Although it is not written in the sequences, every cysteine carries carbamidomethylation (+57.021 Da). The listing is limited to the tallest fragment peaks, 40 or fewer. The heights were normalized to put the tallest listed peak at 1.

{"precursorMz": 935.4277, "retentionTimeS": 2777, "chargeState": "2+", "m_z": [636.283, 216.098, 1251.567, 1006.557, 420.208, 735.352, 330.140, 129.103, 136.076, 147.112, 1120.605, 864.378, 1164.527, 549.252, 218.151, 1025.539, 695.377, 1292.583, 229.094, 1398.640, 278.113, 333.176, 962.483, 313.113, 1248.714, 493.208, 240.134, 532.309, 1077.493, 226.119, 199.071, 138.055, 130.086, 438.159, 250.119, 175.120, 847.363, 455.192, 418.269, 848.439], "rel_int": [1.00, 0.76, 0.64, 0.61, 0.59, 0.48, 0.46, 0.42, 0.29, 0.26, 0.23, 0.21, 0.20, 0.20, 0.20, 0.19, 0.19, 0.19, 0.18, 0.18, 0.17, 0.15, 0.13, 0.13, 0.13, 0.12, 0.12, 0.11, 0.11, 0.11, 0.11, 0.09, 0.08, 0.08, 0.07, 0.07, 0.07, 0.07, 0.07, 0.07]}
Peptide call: AATNNFSSDNIVSESGEK, 0.99
Mods: none
Calculated mass: 1868.8388 Da
Precursor error: +1.1 ppm
Intensity explained: 53%
Residues whose order the peaks leave open: T3-N5, G16-E17
Interpreted peaks: {"y6": 636.283, "y12": 1251.567, "y4": 420.208, "y7": 735.352, "y1-H2O": 129.103, "y1": 147.112, "y16^2": 864.378, "y11": 1164.527, "y5": 549.252, "int. NN": 229.094, "y13": 1398.640, "y3": 333.176, "y9": 962.483, "y10": 1077.493, "b3-H2O": 226.119, "y1-NH3": 130.086, "b5-NH3": 455.192, "y8": 848.439}
Another precursor seems to contribute: TNNYEKNPTLYNSLAK, charge 2, m/z 935.47; its peaks: b2 216.098, y2 218.151, b3 330.140, y4 418.269, y5 532.309, y9 1006.557, y10 1120.605

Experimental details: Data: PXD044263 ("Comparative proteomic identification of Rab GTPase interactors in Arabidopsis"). Organism of origin: Arabidopsis thaliana. The sample: strain: Col-0; material: roots; treatment: naphthyl acetic acid; dose: 5 µM; time: 3 days after treatment (17 days growth); medium: 0.3x Murashige and Skoog, 1% sucrose, liquid; extract: anti-GFP co-immunoprecipitation of crosslinked microsomes. The proteins had been digested by trypsin. The mass spectrometer used for acquisition was Q Exactive.